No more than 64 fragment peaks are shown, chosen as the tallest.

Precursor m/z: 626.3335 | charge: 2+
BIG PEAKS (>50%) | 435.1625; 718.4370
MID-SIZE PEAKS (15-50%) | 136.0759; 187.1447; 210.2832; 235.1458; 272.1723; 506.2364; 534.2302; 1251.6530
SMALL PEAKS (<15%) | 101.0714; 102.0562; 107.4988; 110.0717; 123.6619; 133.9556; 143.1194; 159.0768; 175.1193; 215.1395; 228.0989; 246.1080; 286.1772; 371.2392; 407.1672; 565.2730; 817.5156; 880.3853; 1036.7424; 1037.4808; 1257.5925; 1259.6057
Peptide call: [Gln->pyro-Glu]-QGEHVPHLVPR
Chance of being right: 99%
Formula: C56H86N18O15; Monoisotopic mass: 1250.6520 Da; From protein: Methylthioribose kinase (mtnK, O31663); Taxon: Bacillus subtilis
Annotated peaks: y1+ 175.1193, y2+ 272.1723, y3+ 371.2392, y6+ 718.4370, b4+ 435.1625, b5+ 534.2302, a4+ 407.1672, a5+ 506.2364, precursor+ 1251.6530, immonium Q 101.0714, immonium E 102.0562, immonium H 110.0717

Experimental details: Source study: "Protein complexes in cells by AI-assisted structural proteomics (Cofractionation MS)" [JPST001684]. Sample origin: Bacillus subtilis subsp. subtilis str. 168. Digested with trypsin. The mass spectrometer used for acquisition was Q Exactive.